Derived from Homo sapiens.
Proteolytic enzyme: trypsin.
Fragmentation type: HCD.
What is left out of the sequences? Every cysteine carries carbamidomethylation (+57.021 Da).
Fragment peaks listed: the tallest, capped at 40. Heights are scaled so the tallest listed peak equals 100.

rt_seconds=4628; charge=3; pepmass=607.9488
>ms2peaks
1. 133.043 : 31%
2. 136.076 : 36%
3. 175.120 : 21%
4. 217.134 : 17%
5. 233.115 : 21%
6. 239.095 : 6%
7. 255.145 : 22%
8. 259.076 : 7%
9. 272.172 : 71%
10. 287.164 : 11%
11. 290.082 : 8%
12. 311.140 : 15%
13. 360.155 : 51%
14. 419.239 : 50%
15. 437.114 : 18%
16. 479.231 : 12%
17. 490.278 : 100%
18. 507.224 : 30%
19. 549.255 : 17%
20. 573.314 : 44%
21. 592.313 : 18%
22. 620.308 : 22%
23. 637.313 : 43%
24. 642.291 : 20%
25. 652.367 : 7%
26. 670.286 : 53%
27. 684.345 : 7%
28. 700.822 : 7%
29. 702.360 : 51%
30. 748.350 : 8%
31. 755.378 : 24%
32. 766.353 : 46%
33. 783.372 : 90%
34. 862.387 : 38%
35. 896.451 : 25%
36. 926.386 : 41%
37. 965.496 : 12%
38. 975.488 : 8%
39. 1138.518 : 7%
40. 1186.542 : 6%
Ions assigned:
133.043  immonium C(cam)
136.076  immonium Y
175.120  y1+
255.145  y2-NH3+
272.172  y2+
290.082  internal CE
311.140  internal FY
360.155  internal PFD
419.239  y3+
437.114  internal CEM[+15.9949]
490.278  y4+
507.224  internal PFDF
573.314  y5-CH4SO+
592.313  a5+
620.308  b5+
637.313  y5+
670.286  internal PFDFY
702.360  y6-CH4SO+
748.350  y6-H2O+
755.378  a6+
766.353  y6+
783.372  b6+
862.387  y7-CH4SO+
896.451  b7+
926.386  y7+
Call: IPFDFYLCEM[+15.9949]AFPR [99%]
Calculated mass: 1820.8266 Da | Cleavages seen: 9 of 13 | Residues whose order the peaks leave open: I1-F5